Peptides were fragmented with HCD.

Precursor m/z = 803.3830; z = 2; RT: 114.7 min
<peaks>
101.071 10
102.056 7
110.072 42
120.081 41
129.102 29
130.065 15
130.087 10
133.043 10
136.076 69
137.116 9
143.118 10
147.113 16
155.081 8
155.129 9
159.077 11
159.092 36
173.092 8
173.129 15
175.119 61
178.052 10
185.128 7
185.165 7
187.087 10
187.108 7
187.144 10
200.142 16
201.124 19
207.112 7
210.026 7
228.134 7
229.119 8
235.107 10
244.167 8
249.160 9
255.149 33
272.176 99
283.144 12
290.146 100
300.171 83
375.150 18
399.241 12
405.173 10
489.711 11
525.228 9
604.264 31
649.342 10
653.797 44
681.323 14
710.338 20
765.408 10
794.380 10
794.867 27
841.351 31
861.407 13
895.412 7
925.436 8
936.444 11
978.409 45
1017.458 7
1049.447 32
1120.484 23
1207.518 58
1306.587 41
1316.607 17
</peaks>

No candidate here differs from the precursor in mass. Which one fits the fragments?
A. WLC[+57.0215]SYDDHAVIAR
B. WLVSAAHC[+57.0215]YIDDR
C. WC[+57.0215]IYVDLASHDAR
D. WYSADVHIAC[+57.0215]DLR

B, sequence WLVSAAHC[+57.0215]YIDDR.

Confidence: almost certain, 99%
Fragment annotation: 110.072 = H immonium, 133.043 = C(cam) immonium, 136.076 = Y immonium, 159.077 = internal SA, 159.092 = W immonium, 175.119 = y1, 187.108 = internal VS, 201.124 = internal ID-CO, 229.119 = internal ID, 272.176 = a2, 290.146 = y2, 300.171 = b2, 399.241 = b3, 405.173 = y3, 489.711 = y7 2+, 525.228 = y8 2+, 604.264 = y10 2+, 653.797 = y11 2+, 681.323 = y5, 710.338 = y12 2+, 765.408 = b7, 794.380 = precursor-H2O 2+, 794.867 = precursor-NH3 2+, 841.351 = y6, 925.436 = b8, 978.409 = y7, 1049.447 = y8, 1120.484 = y9, 1207.518 = y10, 1306.587 = y11, 1316.607 = b11